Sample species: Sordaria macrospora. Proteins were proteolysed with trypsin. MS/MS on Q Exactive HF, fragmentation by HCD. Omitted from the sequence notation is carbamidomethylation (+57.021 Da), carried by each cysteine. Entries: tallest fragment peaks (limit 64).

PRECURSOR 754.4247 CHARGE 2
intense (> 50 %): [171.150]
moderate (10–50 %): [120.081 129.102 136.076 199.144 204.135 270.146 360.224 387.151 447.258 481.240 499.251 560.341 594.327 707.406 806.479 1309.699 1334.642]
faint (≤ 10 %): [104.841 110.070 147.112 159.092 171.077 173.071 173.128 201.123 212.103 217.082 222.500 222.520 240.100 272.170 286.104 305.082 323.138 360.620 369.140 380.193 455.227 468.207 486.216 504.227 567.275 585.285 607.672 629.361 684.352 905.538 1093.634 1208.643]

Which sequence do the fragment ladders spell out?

A precursor at m/z 754.4247 with charge 2+ means a neutral mass of 1506.835 Da.

y series, C-terminal residue first, counted from water plus a proton (19.018):
y1 147.112: +128.094 = K
y2 204.135: +57.023 = G
y 360.224: +156.089 = possibly R, or G + V
y 447.258: +87.034 = S
y 560.341: +113.083 = L/I
y 707.406: +147.065 = F
y 806.479: +99.073 = V
y 905.538: +99.059 = V
y 1093.634: +188.096 = possibly S + T
y 1208.643: +115.009 = D
y 1309.699: +101.056 = T
From: last y ion; to: whole peptide (MH+); difference: 198.14 = tentatively V + V

Combined: [gap 198.14]TD[gap 188.096]VVFLS[gap 156.089]GK. These steps give only the mass of each gap. Read L as L or I.

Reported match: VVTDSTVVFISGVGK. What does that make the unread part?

198.14: VV, 198.137 by calculation
188.096: ST, 188.080 by calculation
156.089: GV, 156.090 by calculation
Calculated mass 1506.829 Da; observed 1506.835 Da.

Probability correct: 0.99
Assigned peaks:
120.081 immonium F
129.102 y1-H2O
147.112 y1
171.150 a2
173.128 internal VT-CO
199.144 b2
201.123 internal VT
204.135 y2
217.082 internal TD
360.224 y4
447.258 y5
560.341 y6
585.285 b6-H2O
684.352 b7-H2O
707.406 y7
806.479 y8
905.538 y9
1093.634 y11
1208.643 y12
1309.699 y13